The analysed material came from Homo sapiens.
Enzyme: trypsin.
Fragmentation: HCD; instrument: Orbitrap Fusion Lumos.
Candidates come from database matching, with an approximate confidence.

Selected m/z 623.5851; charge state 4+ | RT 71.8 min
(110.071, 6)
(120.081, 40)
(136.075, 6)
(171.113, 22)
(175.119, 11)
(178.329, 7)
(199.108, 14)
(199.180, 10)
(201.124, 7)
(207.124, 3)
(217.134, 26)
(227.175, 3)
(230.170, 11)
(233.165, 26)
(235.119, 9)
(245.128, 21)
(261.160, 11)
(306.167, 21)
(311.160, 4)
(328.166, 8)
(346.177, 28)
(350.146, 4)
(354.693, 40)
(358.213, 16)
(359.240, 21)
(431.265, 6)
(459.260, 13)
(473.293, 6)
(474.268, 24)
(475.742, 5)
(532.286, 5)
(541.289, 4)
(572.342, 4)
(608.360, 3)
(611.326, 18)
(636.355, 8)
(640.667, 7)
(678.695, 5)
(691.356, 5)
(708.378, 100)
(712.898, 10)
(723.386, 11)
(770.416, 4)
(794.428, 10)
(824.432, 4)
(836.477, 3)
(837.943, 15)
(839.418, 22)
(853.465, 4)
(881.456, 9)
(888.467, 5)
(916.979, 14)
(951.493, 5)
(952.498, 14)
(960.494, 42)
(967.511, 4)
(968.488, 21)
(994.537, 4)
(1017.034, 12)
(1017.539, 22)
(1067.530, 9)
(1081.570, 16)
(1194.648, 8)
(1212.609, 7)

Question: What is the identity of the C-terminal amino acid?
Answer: Arginine (R)

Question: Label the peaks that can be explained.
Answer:
ion	m/z
Imm-H	110.071
Imm-F	120.081
Imm-Y	136.075
a2	171.113
y1	175.119
b2	199.108
internal LL-CO	199.180
internal LS	201.124
internal PH-CO	207.124
internal PF-CO	217.134
internal LL	227.175
intact tag	230.170
internal FL-CO	233.165
internal PH	235.119
internal PF	245.128
internal FL	261.160
y5++	306.167
b3-H2O	328.166
b3	346.177
internal PHD	350.146
y6++	354.693
internal PFL	358.213
y3	359.240
a4	431.265
b4	459.260
internal K[+229.1629]D	473.293
y4	474.268
b5	572.342
internal SYK[+229.1629]	608.360
y5	611.326
internal YK[+229.1629]D	636.355
y15+++	640.667
y6-NH3	691.356
y6	708.378
b11++	712.898
internal SYK[+229.1629]D	723.386
b12++	770.416
y11++	794.428
y12++	837.943
y7	839.418
y13++	888.467
y14++	916.979
y15-H2O++	951.493
y8	952.498
y15++	960.494
y16++	1017.034
y16++ isotope	1017.539
b10	1067.530

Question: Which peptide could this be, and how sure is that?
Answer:
- TPFLLSGTSYK[+229.1629]DLMPHDLAR 99%

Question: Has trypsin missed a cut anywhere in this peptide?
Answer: n = 1; after K11.

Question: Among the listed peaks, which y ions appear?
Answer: y1, y3, y4, y5, y6, y7, y8, y11, y12, y13, y14, y15 and y16.

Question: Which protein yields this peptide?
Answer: Trifunctional enzyme subunit beta, mitochondrial (HADHB, P55084), residues 62 to 81.

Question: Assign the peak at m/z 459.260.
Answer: Ion b4 is the peak at m/z 459.260: the first 4 residues (TPFL), charge 1+.